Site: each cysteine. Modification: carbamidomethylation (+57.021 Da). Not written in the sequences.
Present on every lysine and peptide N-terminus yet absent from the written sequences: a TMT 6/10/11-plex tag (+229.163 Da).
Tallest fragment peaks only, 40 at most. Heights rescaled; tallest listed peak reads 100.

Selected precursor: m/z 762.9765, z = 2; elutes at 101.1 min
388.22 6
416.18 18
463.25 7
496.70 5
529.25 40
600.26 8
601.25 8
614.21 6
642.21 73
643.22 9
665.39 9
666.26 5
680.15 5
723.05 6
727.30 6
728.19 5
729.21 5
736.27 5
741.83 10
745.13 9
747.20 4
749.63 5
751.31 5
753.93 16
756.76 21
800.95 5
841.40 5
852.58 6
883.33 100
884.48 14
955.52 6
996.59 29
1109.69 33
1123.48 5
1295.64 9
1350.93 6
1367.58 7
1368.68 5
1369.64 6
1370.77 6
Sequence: WLIPISALQVR [99%]
Modified residues: only the fixed ones
Monoisotopic mass: 1523.9391 Da
Share of listed intensity explained: 67%
Precursor neutral mass: 1523.938 Da
Order not fixed by the main ion series: P4-I5, S6-L8, Q9-V10
Fragment assignments: [(883.33, "y8+"), (996.59, "y9+"), (1109.69, "y10+"), (416.18, "b1+"), (529.25, "b2+"), (642.21, "b3+"), (852.58, "b5+"), (1123.48, "b8+"), (1350.93, "b10+"), (388.22, "a1+"), (614.21, "a3+"), (753.93, "precursor-H2O++"), (643.22, "b3+ 13C"), (884.48, "y8+ 13C")]

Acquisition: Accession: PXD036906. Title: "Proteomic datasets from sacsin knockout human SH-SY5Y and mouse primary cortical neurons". The analysed material came from Mus musculus. Proteins were cut into peptides with trypsin. The fragments were produced by CID. Fragment tolerance: 0.5 m/z.